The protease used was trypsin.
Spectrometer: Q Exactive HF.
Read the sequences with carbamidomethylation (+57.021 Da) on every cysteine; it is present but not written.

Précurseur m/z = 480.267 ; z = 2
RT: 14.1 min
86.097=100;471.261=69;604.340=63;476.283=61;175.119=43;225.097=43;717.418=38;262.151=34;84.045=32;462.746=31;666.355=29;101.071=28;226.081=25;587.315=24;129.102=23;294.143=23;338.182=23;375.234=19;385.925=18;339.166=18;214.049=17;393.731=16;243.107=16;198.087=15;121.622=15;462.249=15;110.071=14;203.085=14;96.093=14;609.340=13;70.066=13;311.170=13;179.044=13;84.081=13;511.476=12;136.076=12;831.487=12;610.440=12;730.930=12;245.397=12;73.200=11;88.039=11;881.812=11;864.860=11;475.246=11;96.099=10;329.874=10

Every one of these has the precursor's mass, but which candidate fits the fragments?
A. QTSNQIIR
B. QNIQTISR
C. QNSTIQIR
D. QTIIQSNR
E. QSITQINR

Which one? B, QNIQTISR.

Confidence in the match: 0.99
Peak identities:
84.045  immonium Q-NH3
86.097  immonium L/I
101.071  a1+
175.119  y1+
225.097  b2-H2O+
226.081  b2-NH3+
243.107  b2+
262.151  y2+
338.182  b3-H2O+
339.166  b3-NH3+
375.234  y3+
471.261  prec-H2O++
476.283  y4+
587.315  y5-NH3+
604.340  y5+
717.418  y6+